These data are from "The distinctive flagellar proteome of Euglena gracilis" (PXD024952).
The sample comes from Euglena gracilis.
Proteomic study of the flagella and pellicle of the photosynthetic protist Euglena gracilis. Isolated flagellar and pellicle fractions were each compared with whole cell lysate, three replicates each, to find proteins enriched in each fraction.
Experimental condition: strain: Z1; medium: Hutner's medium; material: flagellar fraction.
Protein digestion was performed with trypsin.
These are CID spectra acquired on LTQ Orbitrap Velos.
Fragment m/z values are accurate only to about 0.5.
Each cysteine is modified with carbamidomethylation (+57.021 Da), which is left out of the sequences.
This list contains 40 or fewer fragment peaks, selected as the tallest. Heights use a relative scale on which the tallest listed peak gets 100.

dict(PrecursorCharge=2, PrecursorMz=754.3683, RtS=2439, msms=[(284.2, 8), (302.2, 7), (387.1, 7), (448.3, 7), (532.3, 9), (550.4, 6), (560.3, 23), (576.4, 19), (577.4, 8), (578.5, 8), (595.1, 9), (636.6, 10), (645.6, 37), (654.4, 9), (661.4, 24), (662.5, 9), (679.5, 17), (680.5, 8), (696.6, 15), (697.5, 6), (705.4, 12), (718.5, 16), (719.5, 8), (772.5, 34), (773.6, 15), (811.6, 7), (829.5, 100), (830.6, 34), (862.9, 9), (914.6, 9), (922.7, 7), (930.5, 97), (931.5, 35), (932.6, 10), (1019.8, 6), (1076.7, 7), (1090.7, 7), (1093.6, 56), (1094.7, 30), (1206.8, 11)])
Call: AETLYTGPVGADADK 99%
Molecular formula: C65H102N16O25; Theoretical neutral mass: 1506.7202 Da; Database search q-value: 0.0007; From protein: Elongation factor 2 (EF2, Q9M655); Protein positions: 320-334; Measured neutral mass: 1506.722 Da; Order not shown by the fragments: A1-E2, P8-V9, G10-A11, D12-K15
Explained peaks: b3-H2O = 284.2, b3 = 302.2, y4 = 448.3, a5 = 550.4, b5-H2O = 560.3, y6 = 576.4, y6 13C = 577.4, b5 = 578.5, y12-H2O^2 = 595.1, y13-H2O^2 = 645.6, y13^2 = 654.4, b6-H2O = 661.4, b6-H2O 13C = 662.5, b6 = 679.5, b6 13C = 680.5, b7-H2O = 718.5, b7-H2O 13C = 719.5, y8 = 772.5, y8 13C = 773.6, y9-H2O = 811.6, y9 = 829.5, y9 13C = 830.6, b9-H2O = 914.6, y10 = 930.5, y10 13C = 931.5, b9 = 932.6, y11-NH3 = 1076.7, y11 = 1093.6, y11 13C = 1094.7, y12 = 1206.8